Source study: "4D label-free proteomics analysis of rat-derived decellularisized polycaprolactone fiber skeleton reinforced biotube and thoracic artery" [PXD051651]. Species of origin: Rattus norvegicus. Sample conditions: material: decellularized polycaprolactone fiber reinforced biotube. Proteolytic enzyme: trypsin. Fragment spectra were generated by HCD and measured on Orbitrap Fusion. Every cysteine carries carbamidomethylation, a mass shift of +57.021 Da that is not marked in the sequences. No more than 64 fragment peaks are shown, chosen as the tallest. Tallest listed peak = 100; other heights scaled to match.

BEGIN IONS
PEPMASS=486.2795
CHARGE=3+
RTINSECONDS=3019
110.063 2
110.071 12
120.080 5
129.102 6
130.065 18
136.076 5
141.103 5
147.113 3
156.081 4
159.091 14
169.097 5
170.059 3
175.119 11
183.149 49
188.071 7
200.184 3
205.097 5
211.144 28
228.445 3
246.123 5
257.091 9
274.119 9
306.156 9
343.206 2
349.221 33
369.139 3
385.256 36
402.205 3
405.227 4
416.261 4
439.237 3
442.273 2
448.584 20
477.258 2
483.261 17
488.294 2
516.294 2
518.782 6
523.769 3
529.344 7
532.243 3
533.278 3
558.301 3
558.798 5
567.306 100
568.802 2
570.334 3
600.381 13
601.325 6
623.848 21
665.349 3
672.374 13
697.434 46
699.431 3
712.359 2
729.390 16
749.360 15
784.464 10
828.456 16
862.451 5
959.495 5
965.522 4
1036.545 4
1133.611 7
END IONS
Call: LPLPAHVQTDPLR
Assignment confidence: almost certain, 99%
Could also be: nothing close
Formula: C66H109N19O18
Monoisotopic mass: 1455.8198 Da
Intensity explained: 60%
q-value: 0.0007
From protein: TLC domain-containing protein 1 (Tlcd1, Q5U2T1)
Position in protein: 29-41
Organism: Rattus norvegicus
Measured neutral mass: 1455.817 Da
Stretches of unproven order: T9-D10, P11-L12
Peak labels: 110.071 [imm H], 141.103 [int. PA-CO], 169.097 [int. PA], 175.119 [y1], 183.149 [a2], 211.144 [b2], 306.156 [int. PAH], 385.256 [y3], 405.227 [int. PAHV], 448.584 [y12^3], 483.261 [y8^2], 516.294 [int. PLPAH], 518.782 [y9^2], 533.278 [int. PAHVQ], 558.301 [y10-H2O^2], 558.798 [y10-NH3^2], 567.306 [y10^2], 601.325 [y5], 623.848 [y11^2], 672.374 [y12^2], 712.359 [y6-NH3], 729.390 [y6], 828.456 [y7], 965.522 [y8], 1036.545 [y9], 1133.611 [y10]